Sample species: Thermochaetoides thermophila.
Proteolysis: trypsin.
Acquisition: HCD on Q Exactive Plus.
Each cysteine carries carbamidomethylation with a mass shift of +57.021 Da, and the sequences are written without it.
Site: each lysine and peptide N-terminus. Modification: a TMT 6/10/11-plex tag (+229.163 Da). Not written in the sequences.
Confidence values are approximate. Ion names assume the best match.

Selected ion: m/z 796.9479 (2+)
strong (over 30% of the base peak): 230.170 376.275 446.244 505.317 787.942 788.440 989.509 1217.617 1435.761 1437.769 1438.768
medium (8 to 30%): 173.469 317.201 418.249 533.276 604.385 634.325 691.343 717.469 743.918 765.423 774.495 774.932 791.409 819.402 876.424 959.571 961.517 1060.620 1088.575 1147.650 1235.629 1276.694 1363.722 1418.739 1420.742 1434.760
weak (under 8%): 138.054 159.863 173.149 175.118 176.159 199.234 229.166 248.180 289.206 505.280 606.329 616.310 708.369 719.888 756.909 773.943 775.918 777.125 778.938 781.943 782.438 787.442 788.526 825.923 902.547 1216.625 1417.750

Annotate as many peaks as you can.
376.275  y1 +K
505.317  y2 +E
604.385  y3 +V
717.469  y4 +L
774.495  y5 +G
902.547  y6 +Q
959.571  y7 +G
1060.620  y8 +T
1147.650  y9 +S
1276.694  y10 +E
317.201  b1 +S
446.244  b2 +E
533.276  b3 +S
634.325  b4 +T
691.343  b5 +G
819.402  b6 +Q
876.424  b7 +G
989.509  b8 +L
1088.575  b9 +V
1217.617  b10 +E
616.310  b4-H2O
289.206  a1
418.249  a2
505.280  a3
606.329  a4
791.409  a6
961.517  a8
787.942  p-H2O²⁺
788.440  p-NH3²⁺
230.170  intact tag

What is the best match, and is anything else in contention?
SESTGQGLVEK (99%)

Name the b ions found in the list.
b1, b2, b3, b4, b5, b6, b7, b8, b9 and b10.

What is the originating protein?
Uncharacterized protein (CTHT_0053670, G0SBI2, Chaetomium thermophilum), residues 146 to 156.

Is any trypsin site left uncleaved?
Zero.